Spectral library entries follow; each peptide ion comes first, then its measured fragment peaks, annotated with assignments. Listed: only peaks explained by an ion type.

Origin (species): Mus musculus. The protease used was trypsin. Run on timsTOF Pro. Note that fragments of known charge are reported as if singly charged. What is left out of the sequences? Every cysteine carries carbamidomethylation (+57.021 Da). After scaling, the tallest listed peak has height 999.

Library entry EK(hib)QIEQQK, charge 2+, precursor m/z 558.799
326.1706: 86 "b2-H2O"
344.1825: 40 "b2"
386.2051: 15 "y3-NH3"
403.2294: 58 "y3"
454.2305: 141 "b3-H2O"
472.2404: 39 "b3"
515.2454: 23 "y4-NH3"
532.2723: 250 "y4"
567.3140: 100 "b4-H2O"
585.3238: 21 "b4"
628.3267: 22 "y5-NH3"
645.3562: 202 "y5"
696.3571: 57 "b5-H2O"
714.3668: 22 "b5"
755.4052: 16 "y6-H2O"
756.3890: 88 "y6-NH3"
773.4155: 346 "y6"
842.4271: 16 "b6"
952.4683: 16 "b7-H2O"
970.4847: 18 "b7"
987.5469: 26 "y7"
1116.5908: 999 "prec"
Posterior probability: 0.90